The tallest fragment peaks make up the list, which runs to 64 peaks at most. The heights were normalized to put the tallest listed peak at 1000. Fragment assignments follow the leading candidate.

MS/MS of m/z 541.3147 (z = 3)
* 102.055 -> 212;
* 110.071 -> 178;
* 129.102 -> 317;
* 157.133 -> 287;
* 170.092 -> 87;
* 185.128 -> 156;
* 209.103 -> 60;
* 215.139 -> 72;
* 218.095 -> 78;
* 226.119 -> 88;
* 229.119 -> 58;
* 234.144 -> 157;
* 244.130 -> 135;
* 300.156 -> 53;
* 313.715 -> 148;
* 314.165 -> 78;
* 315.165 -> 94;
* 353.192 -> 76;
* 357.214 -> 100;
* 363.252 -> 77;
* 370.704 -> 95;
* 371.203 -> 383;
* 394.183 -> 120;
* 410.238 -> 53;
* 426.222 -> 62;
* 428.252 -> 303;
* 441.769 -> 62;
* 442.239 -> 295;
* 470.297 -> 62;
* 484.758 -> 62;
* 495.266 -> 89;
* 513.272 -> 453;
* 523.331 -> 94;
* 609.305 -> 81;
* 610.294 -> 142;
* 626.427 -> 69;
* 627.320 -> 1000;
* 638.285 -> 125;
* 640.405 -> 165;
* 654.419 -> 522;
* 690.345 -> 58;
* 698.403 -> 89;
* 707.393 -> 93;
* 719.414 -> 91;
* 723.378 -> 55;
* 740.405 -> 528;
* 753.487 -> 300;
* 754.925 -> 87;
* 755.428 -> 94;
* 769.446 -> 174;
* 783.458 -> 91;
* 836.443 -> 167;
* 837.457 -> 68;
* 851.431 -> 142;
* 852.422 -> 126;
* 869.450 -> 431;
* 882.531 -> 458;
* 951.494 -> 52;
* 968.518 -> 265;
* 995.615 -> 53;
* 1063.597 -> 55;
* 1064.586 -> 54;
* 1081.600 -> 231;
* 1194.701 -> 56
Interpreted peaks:
102.055	imm E
110.071	imm H
129.102	y1-H2O
157.133	a2
185.128	b2
209.103	internal AH
229.119	internal VE
234.144	y2
244.130	internal DK
300.156	b3
314.165	y6(2+)
315.165	internal ADK
353.192	y3-H2O
357.214	internal DKI
370.704	y7(2+)
371.203	y3
394.183	internal NAAH
410.238	b4-H2O
426.222	y8-H2O(2+)
428.252	b4
441.769	b8(2+)
442.239	y4
470.297	internal DKII
484.758	y9(2+)
495.266	y5-H2O
513.272	y5
609.305	y6-H2O
610.294	y6-NH3
626.427	a6
627.320	y6
654.419	b6
719.414	y13(2+)
723.378	y7-NH3
740.405	y7
753.487	b7
754.925	y14(2+)
755.428	y14(2+) M+1
851.431	y8-H2O
852.422	y8-NH3
869.450	y8
882.531	b8
951.494	y9-NH3
968.518	y9
995.615	b9
1063.597	y10-H2O
1064.586	y10-NH3
1081.600	y10
Best hit: LADKIIVELNAAHSK
Confidence: near certain, 99%
Formula: C72H124N20O22 | Share of listed intensity explained: 84% | Cleavages seen: 13 of 14 | Species: Akkermansia muciniphila | Measured neutral mass: 1620.922 Da

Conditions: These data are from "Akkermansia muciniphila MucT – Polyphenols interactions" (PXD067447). The sample analysed here came from Akkermansia muciniphila ATCC BAA-835. Recorded for this sample: strain: MucT (ATCC BAA-835); material: cells; medium: basal medium; treatment: vehicle control; time: 12 h. The proteins underwent trypsin digestion. The measurements used Orbitrap Exploris 480 as the mass spectrometer and HCD for fragmentation.